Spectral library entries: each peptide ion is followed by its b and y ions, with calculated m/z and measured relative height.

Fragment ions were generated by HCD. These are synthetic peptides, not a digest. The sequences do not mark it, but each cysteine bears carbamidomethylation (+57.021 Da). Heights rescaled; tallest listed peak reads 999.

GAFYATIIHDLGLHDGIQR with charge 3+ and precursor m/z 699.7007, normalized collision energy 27
129.0659 40 b2
276.1343 353 b3
363.1881 81 y6++
419.7301 20 y7++
439.1976 71 b4
448.2408 50 y8++
473.2831 121 y4
504.7829 192 y9++
510.2347 91 b5
562.2964 40 y10++
588.3100 81 y5
611.2824 50 b6
630.8258 404 y11++
687.3679 434 y12++
724.3665 20 b7
725.3689 91 y6
743.9099 282 y13++
755.3961 40 b14++
794.4337 747 y14++
812.9095 20 b15++
829.9523 999 y15++
895.4744 81 y8
911.4839 686 y16++
985.0181 131 y17++
1008.5585 40 y9
1089.5364 50 b10
1123.5854 71 y10
1259.6418 30 b12
1260.6444 61 y11
1373.7284 40 y12

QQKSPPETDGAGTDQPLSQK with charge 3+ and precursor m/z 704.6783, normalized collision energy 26
147.1128 119 y1
257.1244 24 b2
275.1714 95 y2
362.2034 380 y3
398.2034 24 b7++
408.2165 48 y7++
448.7273 24 b8++
458.7404 48 y8++
472.2514 71 b4
487.2511 119 y9++
506.2407 119 b9++
522.7697 71 y10++
534.7515 166 b10++
551.2804 119 y11++
570.2700 285 b11++
572.3402 666 y5
598.7808 119 b12++
649.3046 143 b13++
659.3177 95 y13++
700.3988 190 y6
706.8181 71 b14++
770.8474 143 b15++
772.3654 24 y15++
795.3995 71 b7
815.4258 404 y7
820.8917 119 y16++
864.4078 71 y17++
875.9158 71 b17++
896.4472 24 b8
916.4734 285 y8
919.4318 48 b18++
928.4553 166 y18++
973.4949 999 y9
1011.4742 71 b9
1044.5320 143 y10
1068.4956 48 b10
1101.5535 166 y11
1216.5804 95 y12

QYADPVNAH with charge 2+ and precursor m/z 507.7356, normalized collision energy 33
156.0768 569 y1
227.1139 200 y2
269.1426 280 y5++
292.1292 60 b2
341.1568 320 y3
363.1663 60 b3
440.2252 110 y4
537.2780 999 y5
652.3049 180 y6
723.3420 180 y7

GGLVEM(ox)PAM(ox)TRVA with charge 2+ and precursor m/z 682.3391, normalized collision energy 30
189.1234 10 y2
228.1343 490 b3
327.2027 160 b4
345.2245 40 y3
381.2024 90 y7++
446.2722 90 y4
454.7201 110 y8++
456.2453 80 b5
519.2413 40 y9++
568.7756 60 y10++
588.2810 20 b11++
593.3076 70 y5
603.2807 90 b6
625.3176 20 y11++
637.8152 10 b12++
664.3447 50 y6
761.3975 999 y7
908.4329 280 y8
1019.4536 40 b10
1037.4755 370 y9
1136.5438 50 y10
1175.5547 10 b11

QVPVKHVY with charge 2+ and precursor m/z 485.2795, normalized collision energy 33
182.0812 180 y1
228.1343 280 b2
281.1496 100 y2
371.7159 599 y6++
394.7425 30 b7++
418.2085 539 y3
421.2502 10 y7++
546.3035 260 y4
645.3719 100 y5
742.4246 999 y6
841.4930 20 y7

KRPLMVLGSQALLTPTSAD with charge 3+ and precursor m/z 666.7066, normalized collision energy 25
134.0448 150 y1
205.0819 270 y2
292.1139 90 y3
363.2282 20 b6++
419.7702 50 b7++
448.2809 20 b8++
490.2144 250 y5
491.7970 20 b9++
555.8262 60 b10++
591.2620 70 y6
591.3448 100 b11++
647.8868 160 b12++
704.4289 300 b13++
725.4491 20 b6
754.9527 999 b14++
803.4791 20 b15++
838.5331 20 b7
854.0029 210 b16++
897.5189 270 b17++
933.0375 90 b18++

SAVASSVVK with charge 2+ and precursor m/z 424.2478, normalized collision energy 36
147.1128 387 y1
159.0764 999 b2
246.1812 714 y2
258.1448 224 b3
345.2496 143 y3
432.2816 184 y4
519.3137 469 y5
590.3508 897 y6
689.4192 285 y7

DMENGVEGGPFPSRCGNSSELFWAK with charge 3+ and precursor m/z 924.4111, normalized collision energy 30
147.1128 131 y1
218.1499 302 y2
247.0747 473 b2
376.1173 263 b3
404.2292 526 y3
490.1602 26 b4
547.1817 315 b5
551.2977 250 y4
646.2501 92 b6
664.3817 145 y5
771.3619 105 y13++
819.8883 683 y14++
880.4564 53 y7
941.9489 447 y16++
967.4883 53 y8
970.4596 276 y17++
998.9703 999 y18++
1063.4917 999 y19++
1113.0259 145 y20++
1141.5366 473 y21++
1198.5580 250 y22++
1263.0793 92 y23++

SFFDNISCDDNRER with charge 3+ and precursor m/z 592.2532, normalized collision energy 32
175.1190 60 y1
235.1077 170 b2
287.6564 60 y4++
345.1699 50 y5++
402.6834 20 y6++
482.6987 20 y7++
526.2147 270 y8++
574.3056 60 y4
582.7567 110 y9++
639.7782 470 y10++
697.2917 470 y11++
770.8259 999 y12++
844.3601 20 y13++

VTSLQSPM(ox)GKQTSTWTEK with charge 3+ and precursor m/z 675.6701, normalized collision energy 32
147.1128 260 y1
201.1234 899 b2
276.1554 190 y2
288.1554 70 b3
377.2031 350 y3
401.2395 50 b4
563.2824 180 y4
583.2960 80 y10++
656.8137 110 y11++
664.3301 190 y5
705.3401 949 y12++
748.8561 909 y13++
751.3621 230 y6
812.8854 330 y14++
852.4098 300 y7
860.4182 70 b8
869.4274 260 y15++
912.9435 819 y16++
963.4673 999 y17++
980.4683 240 y8
1108.5634 50 y9
1165.5848 160 y10
1312.6201 30 y11
1409.6730 140 y12
1496.7050 60 y13

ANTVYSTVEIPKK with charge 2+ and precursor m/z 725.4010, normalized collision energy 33
147.1128 190 y1
186.0873 370 b2
275.2078 100 y2
287.1350 529 b3
372.2605 999 y3
386.2034 80 b4
485.3446 150 y4
549.2667 30 b5
614.3872 70 y5
713.4556 90 y6
814.5033 100 y7
901.5353 310 y8
1064.5986 669 y9
1163.6670 130 y10
1264.7147 60 y11